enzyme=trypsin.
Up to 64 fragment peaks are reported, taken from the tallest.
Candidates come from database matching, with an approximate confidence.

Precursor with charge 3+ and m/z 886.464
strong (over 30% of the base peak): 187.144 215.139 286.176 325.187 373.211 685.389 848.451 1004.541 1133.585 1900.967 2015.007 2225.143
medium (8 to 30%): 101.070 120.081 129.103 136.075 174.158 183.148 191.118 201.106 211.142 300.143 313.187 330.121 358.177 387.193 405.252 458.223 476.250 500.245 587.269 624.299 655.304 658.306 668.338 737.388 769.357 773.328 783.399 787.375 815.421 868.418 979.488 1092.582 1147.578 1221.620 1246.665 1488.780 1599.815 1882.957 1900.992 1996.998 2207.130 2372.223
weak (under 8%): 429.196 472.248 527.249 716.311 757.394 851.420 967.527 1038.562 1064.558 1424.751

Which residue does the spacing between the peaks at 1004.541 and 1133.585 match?
The gap comes to 129.044. The residue that fits is glutamate (E), residue mass 129.043.

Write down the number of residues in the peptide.
A total of 24 residues.

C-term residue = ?
Lysine, i.e. K.

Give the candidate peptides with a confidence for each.
TLAFPINPSDINQLEGVYPSKPEK, 0.99

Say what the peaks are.
imm. Q (101.070); imm. F (120.081); y1-H2O (129.103); imm. Y (136.075); internal PI-CO (183.148); a2 (187.144); internal PI (211.142); b2 (215.139); b3 (286.176); internal PSK (313.187); internal PIN (325.187); y3 (373.211); internal YPSK (476.250); internal PSDIN (527.249); internal PINPSD (624.299); internal PSDINQ (655.304); y6 (685.389); y7 (848.451); y9 (1004.541); y19²⁺ (1064.558); y10 (1133.585); y11 (1246.665); y13 (1488.780); y17-H2O (1882.957); y17 (1900.967); y18-H2O (1996.998); y18 (2015.007); y20-H2O (2207.130); y20 (2225.143); y21 (2372.223)

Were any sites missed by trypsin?
None present.

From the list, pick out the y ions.
y3, y6, y7, y9, y10, y11, y13, y17, y18, y19, y20 and y21.

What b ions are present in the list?
b2 and b3.